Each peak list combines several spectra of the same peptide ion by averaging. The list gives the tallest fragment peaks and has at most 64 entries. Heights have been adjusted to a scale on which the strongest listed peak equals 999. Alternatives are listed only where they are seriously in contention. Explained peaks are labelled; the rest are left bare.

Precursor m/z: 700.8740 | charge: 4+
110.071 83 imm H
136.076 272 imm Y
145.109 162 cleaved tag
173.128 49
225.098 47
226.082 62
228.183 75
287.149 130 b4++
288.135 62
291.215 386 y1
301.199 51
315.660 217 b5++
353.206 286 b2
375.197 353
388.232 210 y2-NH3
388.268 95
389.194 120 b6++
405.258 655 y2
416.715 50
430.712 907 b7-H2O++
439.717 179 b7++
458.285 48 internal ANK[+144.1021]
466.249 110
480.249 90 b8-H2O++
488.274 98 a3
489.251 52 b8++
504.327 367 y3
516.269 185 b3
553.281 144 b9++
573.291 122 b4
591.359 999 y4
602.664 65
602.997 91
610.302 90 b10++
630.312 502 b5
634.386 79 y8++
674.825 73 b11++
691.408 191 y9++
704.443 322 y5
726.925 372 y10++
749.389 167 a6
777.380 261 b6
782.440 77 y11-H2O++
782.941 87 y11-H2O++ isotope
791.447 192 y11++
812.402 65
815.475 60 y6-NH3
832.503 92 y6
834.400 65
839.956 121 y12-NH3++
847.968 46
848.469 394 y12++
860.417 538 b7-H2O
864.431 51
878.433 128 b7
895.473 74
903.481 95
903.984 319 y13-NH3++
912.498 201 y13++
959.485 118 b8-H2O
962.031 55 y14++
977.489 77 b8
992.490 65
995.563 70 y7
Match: [+144.1021]-AHYGGFTVQNEANK[+144.1021]YQISVNK[+144.1021]
Assignment confidence: 99%
Mods: an iTRAQ 4-plex tag on the N-terminus, an iTRAQ 4-plex tag on K14 and an iTRAQ 4-plex tag on K21 | Chemical formula: C117[13C]9H194N33[15N]3O36 | Calculated monoisotopic mass: 2799.4669 Da | Explained intensity: 87% | Backbone bonds with an ion: 19 of 20 | Order not fixed by the main ion series: A1-H2

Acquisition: Material from Plasmodium falciparum was analysed. Ion dissociation was performed by HCD.